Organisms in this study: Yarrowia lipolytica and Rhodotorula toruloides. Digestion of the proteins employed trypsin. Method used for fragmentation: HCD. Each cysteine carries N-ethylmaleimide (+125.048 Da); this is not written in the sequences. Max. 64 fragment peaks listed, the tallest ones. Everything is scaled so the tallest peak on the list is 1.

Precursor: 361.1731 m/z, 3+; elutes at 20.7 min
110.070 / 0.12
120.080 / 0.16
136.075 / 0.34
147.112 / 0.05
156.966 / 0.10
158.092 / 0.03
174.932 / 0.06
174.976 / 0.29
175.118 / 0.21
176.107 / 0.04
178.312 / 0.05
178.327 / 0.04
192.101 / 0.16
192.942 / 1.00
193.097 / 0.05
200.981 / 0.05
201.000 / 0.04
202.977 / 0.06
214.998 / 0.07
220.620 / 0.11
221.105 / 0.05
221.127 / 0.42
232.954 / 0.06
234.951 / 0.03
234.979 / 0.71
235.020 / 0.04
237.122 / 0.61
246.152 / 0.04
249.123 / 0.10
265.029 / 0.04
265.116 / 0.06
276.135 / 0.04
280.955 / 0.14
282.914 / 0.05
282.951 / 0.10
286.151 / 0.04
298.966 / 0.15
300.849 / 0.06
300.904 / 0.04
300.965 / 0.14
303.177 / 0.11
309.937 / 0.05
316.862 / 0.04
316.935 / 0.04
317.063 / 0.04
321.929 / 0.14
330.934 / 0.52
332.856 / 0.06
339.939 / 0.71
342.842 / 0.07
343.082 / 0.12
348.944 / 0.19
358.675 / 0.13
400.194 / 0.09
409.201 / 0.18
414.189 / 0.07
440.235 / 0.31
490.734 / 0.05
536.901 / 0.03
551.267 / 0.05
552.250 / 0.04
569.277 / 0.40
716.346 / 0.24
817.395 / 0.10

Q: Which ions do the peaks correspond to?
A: 175.118 is y(1) +R; 303.177 is y(2) +Q; 440.235 is y(3) +H; 220.620 is y(3)^2; 569.277 is y(4) +E; 716.346 is y(5) +F; 358.675 is y(5)^2; 817.395 is y(6) +T; 409.201 is y(6)^2; 490.734 is y(7)^2 +Y; 265.116 is b(2) +TY; 158.092 is y(1)-NH3; 286.151 is y(2)-NH3; 551.267 is y(4)-H2O; 552.250 is y(4)-NH3; 276.135 is y(4)-H2O^2; 400.194 is y(6)-H2O^2; 237.122 is a(2); 110.070 is imm H; 120.080 is imm F; 136.075 is imm Y

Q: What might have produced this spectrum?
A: TYTFEHQR
Probability correct: 0.99
Other possibilities: none close

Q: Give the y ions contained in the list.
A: y1, y2, y3, y4, y5, y6 and y7.

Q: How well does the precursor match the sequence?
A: The theoretical m/z is 361.1736, which gives an error of -1.3 ppm.

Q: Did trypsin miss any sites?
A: No.